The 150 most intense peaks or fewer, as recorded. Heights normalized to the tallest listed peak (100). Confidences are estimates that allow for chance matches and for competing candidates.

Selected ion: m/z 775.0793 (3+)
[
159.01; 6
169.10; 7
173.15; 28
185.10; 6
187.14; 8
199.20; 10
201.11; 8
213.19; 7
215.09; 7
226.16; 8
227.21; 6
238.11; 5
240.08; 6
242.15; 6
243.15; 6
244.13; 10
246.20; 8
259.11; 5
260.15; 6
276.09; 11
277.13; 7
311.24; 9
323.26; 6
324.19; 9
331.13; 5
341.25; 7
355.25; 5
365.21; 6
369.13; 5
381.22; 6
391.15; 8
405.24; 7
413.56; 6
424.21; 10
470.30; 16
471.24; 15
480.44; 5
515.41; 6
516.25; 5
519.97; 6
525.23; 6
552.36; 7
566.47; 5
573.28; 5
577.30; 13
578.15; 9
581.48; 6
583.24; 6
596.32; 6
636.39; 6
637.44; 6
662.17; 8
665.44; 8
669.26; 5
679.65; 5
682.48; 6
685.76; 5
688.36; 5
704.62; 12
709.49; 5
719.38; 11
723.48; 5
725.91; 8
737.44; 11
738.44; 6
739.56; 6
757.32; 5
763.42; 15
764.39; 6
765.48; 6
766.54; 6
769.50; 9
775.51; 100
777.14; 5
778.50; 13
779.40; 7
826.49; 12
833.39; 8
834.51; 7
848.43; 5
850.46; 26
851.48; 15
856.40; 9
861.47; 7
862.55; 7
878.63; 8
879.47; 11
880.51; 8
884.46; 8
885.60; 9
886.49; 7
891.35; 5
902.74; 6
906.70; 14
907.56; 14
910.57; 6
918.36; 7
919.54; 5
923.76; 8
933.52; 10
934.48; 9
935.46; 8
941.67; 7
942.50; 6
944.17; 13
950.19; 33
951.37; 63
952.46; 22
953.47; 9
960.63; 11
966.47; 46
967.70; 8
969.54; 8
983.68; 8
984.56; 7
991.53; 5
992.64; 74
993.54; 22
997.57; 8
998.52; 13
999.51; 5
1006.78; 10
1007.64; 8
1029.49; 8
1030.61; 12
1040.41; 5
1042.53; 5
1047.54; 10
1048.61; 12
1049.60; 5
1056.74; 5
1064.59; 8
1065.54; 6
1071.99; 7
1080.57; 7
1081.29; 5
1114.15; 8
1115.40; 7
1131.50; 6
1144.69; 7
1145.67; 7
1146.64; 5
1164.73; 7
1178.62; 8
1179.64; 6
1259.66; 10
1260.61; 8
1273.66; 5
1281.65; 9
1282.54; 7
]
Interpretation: LLKPGGVLTYCNLTSWGELMK
Conf.: 0.98
PTMs: none
Mass error: +1.9 ppm
Intensity explained: 23%
Backbone bonds with an ion: 12 of 20
Measured neutral mass: 2322.216 Da
Ions assigned: 951.37 is y8; 850.46 is y7; 952.46 is y8 iso1; 851.48 is y7 iso1; 763.42 is y6; 577.30 is y5; 778.50 is b8; 737.44 is b14²⁺ or y20³⁺; 879.47 is y15²⁺ or b9; 1047.54 is y9-NH3; 199.20 is a2; 1259.66 is b12; 1281.65 is y11; 1260.61 is b12 iso1; 391.15 is y3; 1064.59 is y9; 665.44 is b7; 833.39 is y7-NH3; 1178.62 is y10; 862.55 is b9-NH3; 1282.54 is y11 iso1; 779.40 is b8 iso1; 1065.54 is y9 iso1; 260.15 is y2-H2O; 1179.64 is y10 iso1; 159.01 is imm W; 1042.53 is b10; 573.28 is b11²⁺; 355.25 is b3; 566.47 is b6

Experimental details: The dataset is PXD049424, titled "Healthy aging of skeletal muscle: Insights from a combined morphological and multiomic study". The sample was obtained from Homo sapiens. Sample details: material: skeletal muscle biopsy; clinical group: healthy (no neuromuscular disorder); extract: whole tissue protein lysate, tryptic digest. Digest: trypsin. Precursors were fragmented using HCD; instrument: Orbitrap Fusion Lumos. Expect fragment mass errors of up to 0.5 m/z.